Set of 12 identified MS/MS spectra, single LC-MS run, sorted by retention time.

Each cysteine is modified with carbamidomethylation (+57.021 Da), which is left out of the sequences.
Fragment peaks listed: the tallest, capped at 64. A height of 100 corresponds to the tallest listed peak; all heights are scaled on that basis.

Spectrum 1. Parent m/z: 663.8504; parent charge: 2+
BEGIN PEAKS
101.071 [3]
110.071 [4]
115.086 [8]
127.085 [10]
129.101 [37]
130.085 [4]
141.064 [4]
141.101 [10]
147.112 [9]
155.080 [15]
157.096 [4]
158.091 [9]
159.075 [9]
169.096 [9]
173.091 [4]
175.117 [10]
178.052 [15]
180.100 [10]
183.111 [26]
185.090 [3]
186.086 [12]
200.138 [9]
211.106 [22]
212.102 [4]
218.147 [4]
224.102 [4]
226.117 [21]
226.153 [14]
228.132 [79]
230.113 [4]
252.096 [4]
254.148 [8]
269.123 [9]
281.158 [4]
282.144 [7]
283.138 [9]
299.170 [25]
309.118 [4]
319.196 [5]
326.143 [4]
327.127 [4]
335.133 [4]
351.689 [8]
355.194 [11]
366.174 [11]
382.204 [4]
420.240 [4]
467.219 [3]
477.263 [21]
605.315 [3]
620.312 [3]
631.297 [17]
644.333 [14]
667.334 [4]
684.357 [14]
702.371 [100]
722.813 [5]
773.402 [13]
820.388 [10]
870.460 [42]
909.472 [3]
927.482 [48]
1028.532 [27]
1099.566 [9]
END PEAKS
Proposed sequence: LNATGPAPQGTTAK
ID confidence: 99%
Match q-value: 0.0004
Annotation: immonium Q = 101.071; internal-GP-CO = 127.085; y1-H2O = 129.101; y1-NH3 = 130.085; internal-TG-H2O = 141.064; internal-PA-CO = 141.101; y1 = 147.112; internal-GP = 155.080; internal-NA-CO = 158.091; internal-TG = 159.075; internal-PA = 169.096; internal-AT = 173.091; internal-NA = 186.086; a2 = 200.138; b2-NH3 = 211.106; internal-ATG-H2O = 212.102; y2 = 218.147; internal-PQ = 226.117; b2 = 228.132; internal-ATG = 230.113; b3-H2O = 281.158; b3-NH3 = 282.144; internal-PQG = 283.138; b3 = 299.170; y3 = 319.196; y7++ = 351.689; b4-H2O = 382.204; y4 = 420.240; y5 = 477.263; y6 = 605.315; y7-H2O = 684.357; y7 = 702.371; y8 = 773.402; y9 = 870.460; y10-H2O = 909.472; y10 = 927.482; y11 = 1028.532; y12 = 1099.566

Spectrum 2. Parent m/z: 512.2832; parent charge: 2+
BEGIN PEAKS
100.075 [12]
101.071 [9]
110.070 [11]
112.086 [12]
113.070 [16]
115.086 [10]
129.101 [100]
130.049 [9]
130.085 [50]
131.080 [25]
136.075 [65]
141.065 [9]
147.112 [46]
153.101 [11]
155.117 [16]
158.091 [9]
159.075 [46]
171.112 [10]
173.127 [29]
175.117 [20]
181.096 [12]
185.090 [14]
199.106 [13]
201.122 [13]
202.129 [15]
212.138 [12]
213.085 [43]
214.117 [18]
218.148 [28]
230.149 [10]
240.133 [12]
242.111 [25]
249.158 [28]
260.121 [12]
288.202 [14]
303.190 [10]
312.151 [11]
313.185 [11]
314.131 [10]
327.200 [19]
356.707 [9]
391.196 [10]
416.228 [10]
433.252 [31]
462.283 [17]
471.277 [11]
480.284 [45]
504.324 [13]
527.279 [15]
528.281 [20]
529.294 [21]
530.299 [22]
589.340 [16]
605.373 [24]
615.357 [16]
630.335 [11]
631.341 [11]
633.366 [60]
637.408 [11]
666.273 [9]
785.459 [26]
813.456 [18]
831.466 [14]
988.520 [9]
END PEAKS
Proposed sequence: YIRVTPM[Oxidation]K
ID confidence: 90%
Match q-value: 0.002
Annotation: immonium R-NH3 = 112.086; y1-H2O = 129.101; y1-NH3 = 130.085; immonium Y = 136.075; y1 = 147.112; y2-CH4SO = 230.149; a2 = 249.158; y3-CH4SO = 327.200; b6-H2O++ = 356.707; y3 = 391.196; b3-NH3 = 416.228; b3 = 433.252; parent-CH4SO++ = 480.284; a5 = 605.373; b5-H2O = 615.357; b5 = 633.366; b7-CH4SO = 813.456

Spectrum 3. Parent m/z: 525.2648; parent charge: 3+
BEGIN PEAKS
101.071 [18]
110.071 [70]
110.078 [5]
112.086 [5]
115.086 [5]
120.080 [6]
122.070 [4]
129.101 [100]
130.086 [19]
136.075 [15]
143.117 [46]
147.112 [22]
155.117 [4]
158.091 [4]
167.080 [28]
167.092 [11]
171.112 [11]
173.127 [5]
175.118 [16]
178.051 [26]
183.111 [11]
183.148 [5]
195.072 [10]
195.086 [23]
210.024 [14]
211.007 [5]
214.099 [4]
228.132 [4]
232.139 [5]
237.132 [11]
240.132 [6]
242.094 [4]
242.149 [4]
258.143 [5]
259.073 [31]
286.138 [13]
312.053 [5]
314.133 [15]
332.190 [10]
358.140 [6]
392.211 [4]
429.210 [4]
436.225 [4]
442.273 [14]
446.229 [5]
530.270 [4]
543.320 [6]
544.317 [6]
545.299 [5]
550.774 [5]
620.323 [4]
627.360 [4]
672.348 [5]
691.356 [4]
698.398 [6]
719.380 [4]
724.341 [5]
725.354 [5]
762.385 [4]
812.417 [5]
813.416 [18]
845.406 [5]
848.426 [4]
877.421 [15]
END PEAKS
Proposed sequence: [Gln->pyro-Glu]-QM[Oxidation]VVHGHIQVNGQK
ID confidence: 90%
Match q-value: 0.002
Annotation: immonium Q = 101.071; immonium H = 110.071; y1-H2O = 129.101; y1-NH3 = 130.086; y1 = 147.112; y2-NH3 = 258.143; b2 = 259.073; y3 = 332.190; b3 = 358.140; y4-NH3 = 429.210; internal-GHIQ = 436.225; y4 = 446.229; b5-CH4SO = 530.270; y5 = 545.299; y10-NH3++ = 550.774; b7-CH4SO = 724.341

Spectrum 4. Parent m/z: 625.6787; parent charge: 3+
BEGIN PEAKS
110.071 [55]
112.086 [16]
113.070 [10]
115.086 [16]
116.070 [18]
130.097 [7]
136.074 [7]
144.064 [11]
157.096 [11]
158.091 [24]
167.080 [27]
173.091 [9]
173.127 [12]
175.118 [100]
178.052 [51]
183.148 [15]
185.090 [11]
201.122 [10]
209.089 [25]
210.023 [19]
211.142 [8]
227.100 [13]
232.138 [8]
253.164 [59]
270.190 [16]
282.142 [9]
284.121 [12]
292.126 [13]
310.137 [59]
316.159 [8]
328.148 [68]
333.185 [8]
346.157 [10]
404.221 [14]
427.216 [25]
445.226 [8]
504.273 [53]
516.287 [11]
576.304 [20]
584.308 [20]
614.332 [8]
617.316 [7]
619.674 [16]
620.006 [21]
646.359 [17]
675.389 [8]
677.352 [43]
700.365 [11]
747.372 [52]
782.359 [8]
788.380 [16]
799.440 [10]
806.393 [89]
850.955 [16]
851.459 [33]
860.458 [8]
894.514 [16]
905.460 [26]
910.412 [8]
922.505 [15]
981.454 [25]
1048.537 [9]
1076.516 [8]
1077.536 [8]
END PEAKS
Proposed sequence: LREGQPIGAHVTLRGDR
ID confidence: 90%
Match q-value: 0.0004
Annotation: immonium H = 110.071; immonium R-NH3 = 112.086; y1-NH3 = 158.091; y1 = 175.118; b2-NH3 = 253.164; b2 = 270.190; y9-NH3++ = 504.273; b5 = 584.308; parent-H2O+++ = 619.674; parent-NH3+++ = 620.006; y12++ = 646.359; y6-NH3 = 700.365; y7-NH3 = 799.440; b16++ = 850.955; b8 = 851.459; b9-NH3 = 905.460; b9 = 922.505
Likely also present: LRAQYDLSER (2+), giving b6 = 747.372; y6 = 782.359; b7 = 860.458; y7 = 910.412; y8 = 981.454

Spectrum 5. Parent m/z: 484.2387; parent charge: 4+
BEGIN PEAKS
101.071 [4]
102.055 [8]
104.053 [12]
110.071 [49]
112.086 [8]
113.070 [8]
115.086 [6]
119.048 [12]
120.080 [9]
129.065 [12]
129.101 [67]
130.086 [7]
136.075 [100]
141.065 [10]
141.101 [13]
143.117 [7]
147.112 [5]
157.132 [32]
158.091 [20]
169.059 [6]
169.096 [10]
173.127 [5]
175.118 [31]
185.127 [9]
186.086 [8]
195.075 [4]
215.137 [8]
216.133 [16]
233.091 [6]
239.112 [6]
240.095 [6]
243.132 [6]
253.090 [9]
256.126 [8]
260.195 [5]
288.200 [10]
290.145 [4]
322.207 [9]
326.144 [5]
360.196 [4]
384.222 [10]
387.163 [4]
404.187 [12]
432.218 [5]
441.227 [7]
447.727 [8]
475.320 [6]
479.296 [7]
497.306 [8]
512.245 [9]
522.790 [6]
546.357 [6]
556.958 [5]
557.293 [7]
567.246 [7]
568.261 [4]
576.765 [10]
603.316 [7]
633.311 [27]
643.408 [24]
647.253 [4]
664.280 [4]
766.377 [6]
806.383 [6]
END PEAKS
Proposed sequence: NANSAYHDSVTMPASKIK
ID confidence: 90%
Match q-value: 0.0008
Annotation: immonium M = 104.053; immonium H = 110.071; y1-H2O = 129.101; y1-NH3 = 130.086; immonium Y = 136.075; y1 = 147.112; a2 = 158.091; b2-NH3 = 169.059; b2 = 186.086; internal-PAS = 256.126; y2 = 260.195; y6++ = 322.207; internal-PASK = 384.222; b4 = 387.163; y4 = 475.320; internal-PASKI = 497.306; y10-NH3++ = 522.790; y5 = 546.357; y6 = 643.408

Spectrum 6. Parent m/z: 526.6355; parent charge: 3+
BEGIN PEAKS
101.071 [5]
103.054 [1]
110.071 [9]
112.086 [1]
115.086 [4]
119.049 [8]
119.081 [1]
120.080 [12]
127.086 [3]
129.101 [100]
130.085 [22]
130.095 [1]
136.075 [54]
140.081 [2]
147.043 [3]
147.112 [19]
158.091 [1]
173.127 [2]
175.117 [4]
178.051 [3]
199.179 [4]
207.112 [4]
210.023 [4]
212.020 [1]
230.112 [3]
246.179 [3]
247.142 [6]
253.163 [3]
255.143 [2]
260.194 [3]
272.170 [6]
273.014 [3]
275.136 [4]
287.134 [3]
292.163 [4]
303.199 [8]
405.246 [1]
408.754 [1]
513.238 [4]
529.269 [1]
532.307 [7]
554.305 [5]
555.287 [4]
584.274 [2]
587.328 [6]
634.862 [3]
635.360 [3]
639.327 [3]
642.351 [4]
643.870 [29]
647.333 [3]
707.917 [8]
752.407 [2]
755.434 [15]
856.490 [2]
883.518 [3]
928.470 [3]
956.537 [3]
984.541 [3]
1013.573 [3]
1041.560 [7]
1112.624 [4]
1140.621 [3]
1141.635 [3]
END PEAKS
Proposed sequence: YKIIRGSLDTQGVK
ID confidence: 99%
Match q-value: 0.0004
Annotation: immonium Q = 101.071; immonium R-NH3 = 112.086; y1-H2O = 129.101; y1-NH3 = 130.085; immonium Y = 136.075; y1 = 147.112; y2 = 246.179; b2-NH3 = 275.136; internal-TQG = 287.134; b2 = 292.163; y3 = 303.199; b3 = 405.246; y5 = 532.307; y11++ = 587.328; y12-H2O++ = 634.862; y12-NH3++ = 635.360; y12++ = 643.870; y6 = 647.333; y13++ = 707.917

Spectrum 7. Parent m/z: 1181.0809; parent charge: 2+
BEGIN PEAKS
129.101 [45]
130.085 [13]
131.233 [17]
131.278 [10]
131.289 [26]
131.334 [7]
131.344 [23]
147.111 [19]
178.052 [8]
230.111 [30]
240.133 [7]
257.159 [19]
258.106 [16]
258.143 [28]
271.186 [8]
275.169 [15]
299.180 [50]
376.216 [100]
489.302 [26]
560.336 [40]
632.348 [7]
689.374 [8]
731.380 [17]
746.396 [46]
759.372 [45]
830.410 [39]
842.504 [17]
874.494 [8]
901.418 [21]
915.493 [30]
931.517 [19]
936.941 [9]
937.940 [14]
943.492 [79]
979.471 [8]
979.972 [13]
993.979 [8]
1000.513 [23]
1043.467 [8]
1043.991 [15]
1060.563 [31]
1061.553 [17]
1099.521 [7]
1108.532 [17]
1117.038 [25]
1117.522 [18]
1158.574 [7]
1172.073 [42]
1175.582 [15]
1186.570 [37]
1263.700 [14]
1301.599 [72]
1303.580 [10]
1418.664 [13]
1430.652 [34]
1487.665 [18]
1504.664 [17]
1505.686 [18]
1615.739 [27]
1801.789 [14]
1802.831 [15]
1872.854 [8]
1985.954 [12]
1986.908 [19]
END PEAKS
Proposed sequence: AARPSFEAIGGEDEGKGEAITQK
ID confidence: 99%
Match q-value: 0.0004
Annotation: y1-H2O = 129.101; y1-NH3 = 130.085; y1 = 147.111; internal-TQ = 230.111; y2-H2O = 257.159; internal-GEA = 258.106; y2-NH3 = 258.143; a3 = 271.186; y2 = 275.169; b3 = 299.180; y3 = 376.216; y4 = 489.302; y5 = 560.336; y6 = 689.374; a7 = 731.380; y7 = 746.396; b7 = 759.372; b8 = 830.410; y8 = 874.494; b18++ = 901.418; a9 = 915.493; y9 = 931.517; b19++ = 936.941; b9 = 943.492; b10 = 1000.513; b21++ = 1043.991; y10 = 1060.563; b22-NH3++ = 1099.521; a12 = 1158.574; parent-H2O++ = 1172.073; y11 = 1175.582; b12 = 1186.570; b13 = 1301.599; y14 = 1418.664; b14 = 1430.652; b15 = 1487.665; b16 = 1615.739; b19 = 1872.854; b20 = 1985.954

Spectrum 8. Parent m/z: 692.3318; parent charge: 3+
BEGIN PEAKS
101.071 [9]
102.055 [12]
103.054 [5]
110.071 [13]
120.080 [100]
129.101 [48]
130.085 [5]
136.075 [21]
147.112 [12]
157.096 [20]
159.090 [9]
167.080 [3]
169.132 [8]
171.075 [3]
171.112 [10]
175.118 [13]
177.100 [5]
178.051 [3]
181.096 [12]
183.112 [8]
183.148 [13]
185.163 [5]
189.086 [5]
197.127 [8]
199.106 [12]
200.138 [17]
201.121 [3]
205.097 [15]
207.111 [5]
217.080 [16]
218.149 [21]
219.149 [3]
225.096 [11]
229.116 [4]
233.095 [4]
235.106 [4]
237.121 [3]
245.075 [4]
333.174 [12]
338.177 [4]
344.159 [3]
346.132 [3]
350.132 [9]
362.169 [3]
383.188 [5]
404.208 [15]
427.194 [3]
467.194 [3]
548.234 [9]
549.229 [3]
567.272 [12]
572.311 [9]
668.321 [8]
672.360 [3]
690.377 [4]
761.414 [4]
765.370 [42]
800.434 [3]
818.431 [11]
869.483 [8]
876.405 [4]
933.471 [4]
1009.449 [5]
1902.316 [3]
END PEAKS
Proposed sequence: KVVESFAGFTDEPTYADAK
ID confidence: 99%
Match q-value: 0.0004
Annotation: immonium E = 102.055; immonium F = 120.080; y1-H2O = 129.101; y1-NH3 = 130.085; immonium Y = 136.075; y1 = 147.112; internal-PT-CO = 171.112; internal-GF-CO = 177.100; internal-PT-H2O = 181.096; internal-ES-CO = 189.086; internal-PT = 199.106; y2-H2O = 200.138; y2-NH3 = 201.121; internal-GF = 205.097; internal-SF-CO = 207.111; internal-ES = 217.080; y2 = 218.149; internal-VE = 229.116; internal-SF = 235.106; internal-DE = 245.075; y3 = 333.174; internal-PTY-H2O = 344.159; internal-YAD = 350.132; internal-PTY = 362.169; y7++ = 383.188; y4 = 404.208; internal-PTYAD = 548.234; y5 = 567.272; y6 = 668.321; b6-H2O = 672.360; b6 = 690.377; b7 = 761.414; y7 = 765.370; b8-H2O = 800.434; b8 = 818.431; y8-H2O = 876.405; y9 = 1009.449

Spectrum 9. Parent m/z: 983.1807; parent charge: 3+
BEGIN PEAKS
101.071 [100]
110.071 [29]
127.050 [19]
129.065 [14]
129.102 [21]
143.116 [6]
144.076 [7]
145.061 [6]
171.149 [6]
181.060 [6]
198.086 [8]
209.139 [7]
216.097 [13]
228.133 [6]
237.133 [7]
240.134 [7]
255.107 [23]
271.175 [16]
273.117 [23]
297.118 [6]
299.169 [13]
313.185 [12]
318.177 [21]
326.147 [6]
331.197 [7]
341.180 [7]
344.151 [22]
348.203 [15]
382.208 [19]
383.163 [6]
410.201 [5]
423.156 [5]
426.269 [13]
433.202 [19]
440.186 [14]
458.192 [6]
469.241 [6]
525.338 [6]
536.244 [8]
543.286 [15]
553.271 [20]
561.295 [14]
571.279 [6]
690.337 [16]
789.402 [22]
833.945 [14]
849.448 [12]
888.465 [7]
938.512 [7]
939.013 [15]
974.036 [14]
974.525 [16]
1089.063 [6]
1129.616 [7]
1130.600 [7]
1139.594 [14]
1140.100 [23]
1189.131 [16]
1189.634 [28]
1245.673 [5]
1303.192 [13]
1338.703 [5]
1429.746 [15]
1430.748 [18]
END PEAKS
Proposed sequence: GSQAGGIVTTEAPIHVSNVQLVVEKDGNK
ID confidence: 99%
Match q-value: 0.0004
Annotation: immonium Q = 101.071; immonium H = 110.071; b2-H2O = 127.050; internal-AG = 129.065; y1-H2O = 129.102; b2 = 145.061; internal-SQ-H2O = 198.086; internal-HV-CO = 209.139; internal-SQ = 216.097; internal-VQ = 228.133; internal-HV = 237.133; b3-H2O = 255.107; b3 = 273.117; internal-AGGI = 299.169; y3 = 318.177; b4-H2O = 326.147; b4 = 344.151; internal-PIH = 348.203; b5-H2O = 383.163; y4 = 433.202; b6-H2O = 440.186; b6 = 458.192; y5-H2O = 543.286; b7-H2O = 553.271; y5 = 561.295; b7 = 571.279; y6 = 690.337; y7 = 789.402; y8 = 888.465; y17++ = 938.512; y17++ iso1 = 939.013; y18++ = 974.036; y20++ = 1089.063; y10 = 1129.616; y21-H2O++ = 1130.600; y21++ = 1139.594; y21++ iso1 = 1140.100; y22++ = 1189.131; y22++ iso1 = 1189.634; y23++ = 1245.673; y13 = 1429.746; y13 iso1 = 1430.748

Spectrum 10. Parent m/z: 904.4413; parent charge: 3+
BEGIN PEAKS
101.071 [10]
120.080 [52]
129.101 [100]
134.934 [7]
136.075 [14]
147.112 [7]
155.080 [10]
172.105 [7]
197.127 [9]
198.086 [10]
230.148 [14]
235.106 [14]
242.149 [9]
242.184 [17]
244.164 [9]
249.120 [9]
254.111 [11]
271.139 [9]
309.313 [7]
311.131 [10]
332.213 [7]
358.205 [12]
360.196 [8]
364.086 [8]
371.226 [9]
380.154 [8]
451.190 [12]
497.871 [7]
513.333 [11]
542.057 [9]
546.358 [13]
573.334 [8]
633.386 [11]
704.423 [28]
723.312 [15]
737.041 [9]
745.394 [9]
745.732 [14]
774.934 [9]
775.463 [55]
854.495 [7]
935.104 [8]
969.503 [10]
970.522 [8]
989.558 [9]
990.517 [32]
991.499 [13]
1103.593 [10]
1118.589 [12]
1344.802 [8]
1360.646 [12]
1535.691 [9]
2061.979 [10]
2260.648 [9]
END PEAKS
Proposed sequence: QAAGSAVAYLDDDTMVLSATSASKNPK
ID confidence: 90%
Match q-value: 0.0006
Annotation: a1 = 101.071; y1-H2O = 129.101; immonium Y = 136.075; y1 = 147.112; a2 = 172.105; y2 = 244.164; b3-NH3 = 254.111; b3 = 271.139; b4-NH3 = 311.131; y3 = 358.205; y5 = 573.334; y10 = 990.517; y11 = 1103.593

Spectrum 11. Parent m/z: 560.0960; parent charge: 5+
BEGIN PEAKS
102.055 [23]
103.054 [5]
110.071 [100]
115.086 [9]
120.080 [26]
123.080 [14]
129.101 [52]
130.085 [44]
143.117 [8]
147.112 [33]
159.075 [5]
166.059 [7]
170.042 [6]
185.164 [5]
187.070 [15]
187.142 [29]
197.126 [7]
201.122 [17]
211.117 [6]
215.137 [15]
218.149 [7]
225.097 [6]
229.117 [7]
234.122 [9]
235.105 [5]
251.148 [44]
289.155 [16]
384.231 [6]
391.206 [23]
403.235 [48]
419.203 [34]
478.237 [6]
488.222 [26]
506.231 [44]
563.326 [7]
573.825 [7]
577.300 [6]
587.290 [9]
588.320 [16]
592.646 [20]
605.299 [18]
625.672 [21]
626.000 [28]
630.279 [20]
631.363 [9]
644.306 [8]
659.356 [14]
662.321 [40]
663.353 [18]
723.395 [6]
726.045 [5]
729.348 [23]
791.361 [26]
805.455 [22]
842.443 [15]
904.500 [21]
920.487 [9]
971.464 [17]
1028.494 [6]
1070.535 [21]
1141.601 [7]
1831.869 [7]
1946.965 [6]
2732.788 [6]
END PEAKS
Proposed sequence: EGIHSVGELVARSEADLLDIRNFGAK
ID confidence: 90%
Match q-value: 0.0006
Annotation: a1 = 102.055; immonium H = 110.071; immonium F = 120.080; y1-H2O = 129.101; y1-NH3 = 130.085; y1 = 147.112; a2 = 159.075; b2 = 187.070; y2-NH3 = 201.122; y2 = 218.149; internal-HS = 225.097; internal-DL = 229.117; internal-IH = 251.148; internal-IRN = 384.231; y7++ = 403.235; b4-H2O = 419.203; b5-H2O = 506.231; y10++ = 573.825; y16+++ = 592.646; b6-H2O = 605.299; y17+++ = 625.672; b7-H2O = 662.321; y18+++ = 663.353; b8-H2O = 791.361; y7 = 805.455; y8 = 920.487

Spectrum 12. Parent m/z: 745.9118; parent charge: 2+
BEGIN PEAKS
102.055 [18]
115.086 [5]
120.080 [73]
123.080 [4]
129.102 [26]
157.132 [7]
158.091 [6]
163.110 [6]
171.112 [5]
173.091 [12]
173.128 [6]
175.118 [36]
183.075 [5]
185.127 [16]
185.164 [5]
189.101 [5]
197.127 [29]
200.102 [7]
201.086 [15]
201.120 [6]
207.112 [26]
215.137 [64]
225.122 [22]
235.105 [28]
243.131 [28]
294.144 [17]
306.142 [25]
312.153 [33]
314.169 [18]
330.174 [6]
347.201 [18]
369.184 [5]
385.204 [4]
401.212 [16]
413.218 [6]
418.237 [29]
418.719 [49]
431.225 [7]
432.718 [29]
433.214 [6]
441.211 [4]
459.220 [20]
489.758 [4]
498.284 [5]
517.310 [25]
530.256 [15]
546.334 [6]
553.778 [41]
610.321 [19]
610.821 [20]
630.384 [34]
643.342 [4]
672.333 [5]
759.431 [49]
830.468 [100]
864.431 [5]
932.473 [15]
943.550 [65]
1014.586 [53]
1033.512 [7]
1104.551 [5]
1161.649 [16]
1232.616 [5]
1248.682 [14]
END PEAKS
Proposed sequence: ELSFALAELVATAR
ID confidence: 99%
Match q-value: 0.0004
Annotation: a1 = 102.055; immonium F = 120.080; internal-AL-CO = 157.132; y1-NH3 = 158.091; internal-VA = 171.112; internal-AT = 173.091; internal-LS-CO = 173.128; y1 = 175.118; internal-AE-H2O = 183.075; internal-AL = 185.127; internal-AE = 201.086; internal-LS = 201.120; internal-SF-CO = 207.112; a2 = 215.137; b2-H2O = 225.122; internal-SF = 235.105; b2 = 243.131; internal-SFA = 306.142; b3-H2O = 312.153; internal-LAE = 314.169; y3-NH3 = 330.174; y3 = 347.201; internal-ALAE = 385.204; y4-NH3 = 401.212; y4 = 418.237; b4-H2O = 459.220; y5 = 517.310; b5-H2O = 530.256; y6 = 630.384; b6-H2O = 643.342; y7 = 759.431; y8 = 830.468; y9 = 943.550; y10 = 1014.586; y11 = 1161.649; y12 = 1248.682

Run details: Sample source (organism): Streptomyces coelicolor A3(2). YEME cultures treated with 0.25 µg/ml tetracycline for 2 h; 70S ribosomes purified by sucrose gradient, urea denatured, reduced, alkylated, trypsin digested, C18 cleaned; nanoLC C18 100 min gradient, Q Exactive HCD, label-free quantification in MaxQuant. Sample conditions: strain: A3(2); material: 70S ribosome fraction; genotype: wblC deletion mutant; treatment: tetracycline; dose: 0.25 µg/ml; time: 2 h. The protease used was trypsin. The instrument was Q Exactive, and the fragmentation method was HCD.